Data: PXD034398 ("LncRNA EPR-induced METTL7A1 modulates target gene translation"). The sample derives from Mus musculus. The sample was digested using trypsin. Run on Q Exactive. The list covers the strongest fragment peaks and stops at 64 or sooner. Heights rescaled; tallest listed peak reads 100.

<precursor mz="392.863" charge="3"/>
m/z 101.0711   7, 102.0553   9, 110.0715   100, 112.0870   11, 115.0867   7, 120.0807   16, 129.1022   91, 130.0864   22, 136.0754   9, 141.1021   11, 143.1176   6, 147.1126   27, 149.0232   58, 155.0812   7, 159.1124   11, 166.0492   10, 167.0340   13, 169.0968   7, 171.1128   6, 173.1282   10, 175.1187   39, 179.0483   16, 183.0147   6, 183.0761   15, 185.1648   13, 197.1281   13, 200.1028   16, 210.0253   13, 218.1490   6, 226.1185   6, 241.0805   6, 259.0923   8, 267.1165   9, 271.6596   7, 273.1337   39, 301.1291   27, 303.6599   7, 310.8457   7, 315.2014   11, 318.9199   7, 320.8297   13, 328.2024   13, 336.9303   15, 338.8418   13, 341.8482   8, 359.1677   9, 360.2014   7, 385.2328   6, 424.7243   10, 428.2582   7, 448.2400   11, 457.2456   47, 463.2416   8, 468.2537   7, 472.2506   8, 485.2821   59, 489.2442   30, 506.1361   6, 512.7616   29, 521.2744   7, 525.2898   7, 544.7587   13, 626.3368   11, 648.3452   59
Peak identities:
175.1187 → y1+ +R
303.6599 → y5++
360.2014 → y6++ +L
424.7243 → y7++ +E
489.2442 → y8++ +E
200.1028 → b2+ +AQ
271.6596 → y5-CH4SO++
328.2024 → y6-CH4SO++
457.2456 → y8-CH4SO++
544.7587 → y9-NH3++
183.0761 → b2-NH3+
101.0711 → imm. Q
102.0553 → imm. E
112.0870 → imm. R-NH3
Proposed peptides:
1) AQEELAGM[Oxidation]RR (90%)
Backbone bonds with an ion: 5 of 9
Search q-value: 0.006
From protein: Ankycorbin (Rai14, Q9EP71)
Location: 858-867
Species: Mus musculus
Precursor neutral mass: 1175.567 Da